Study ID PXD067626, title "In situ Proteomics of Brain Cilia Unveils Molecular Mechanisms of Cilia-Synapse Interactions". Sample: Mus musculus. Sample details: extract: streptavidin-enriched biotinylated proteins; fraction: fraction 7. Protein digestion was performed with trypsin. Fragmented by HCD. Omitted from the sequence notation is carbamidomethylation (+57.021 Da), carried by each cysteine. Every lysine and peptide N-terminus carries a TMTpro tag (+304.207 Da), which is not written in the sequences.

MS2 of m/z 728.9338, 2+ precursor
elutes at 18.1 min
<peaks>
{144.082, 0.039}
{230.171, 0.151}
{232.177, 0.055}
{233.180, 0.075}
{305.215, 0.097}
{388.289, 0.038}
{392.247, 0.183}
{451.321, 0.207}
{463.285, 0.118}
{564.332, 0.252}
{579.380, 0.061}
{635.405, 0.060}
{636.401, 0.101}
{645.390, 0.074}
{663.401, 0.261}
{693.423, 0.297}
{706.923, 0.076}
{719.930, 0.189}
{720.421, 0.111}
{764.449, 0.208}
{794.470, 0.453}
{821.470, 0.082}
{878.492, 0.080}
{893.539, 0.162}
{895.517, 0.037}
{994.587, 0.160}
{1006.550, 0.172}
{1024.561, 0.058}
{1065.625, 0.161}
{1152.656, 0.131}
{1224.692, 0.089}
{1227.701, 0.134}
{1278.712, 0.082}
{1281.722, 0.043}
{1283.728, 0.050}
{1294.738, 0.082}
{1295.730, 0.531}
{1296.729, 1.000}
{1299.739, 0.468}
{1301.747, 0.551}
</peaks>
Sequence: GTTLSGGQK
Est. probability: 99%
Elemental formula: C50[13C]14H111N13[15N]4O20 | Precursor error: -0.8 ppm | Intensity explained: 32% | Backbone bonds with an ion: 6 of 8 | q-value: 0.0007 | Protein: Mitochondrial potassium channel ATP-binding subunit (Abcb8, Q9CXJ4) | Position in protein: 591-599 | Protein's organism: Mus musculus | Residues whose order the peaks leave open: G1-T2, L4-S5
Peaks accounted for: 451.321 is y1, 579.380 is y2, 636.401 is y3, 693.423 is y4, 893.539 is y6, 994.587 is y7, 463.285 is b2, 564.332 is b3, 764.449 is b5, 821.470 is b6, 878.492 is b7, 1006.550 is b8, 719.930 is p-H2O 2+, 720.421 is p-NH3 2+, 305.215 is cleaved tag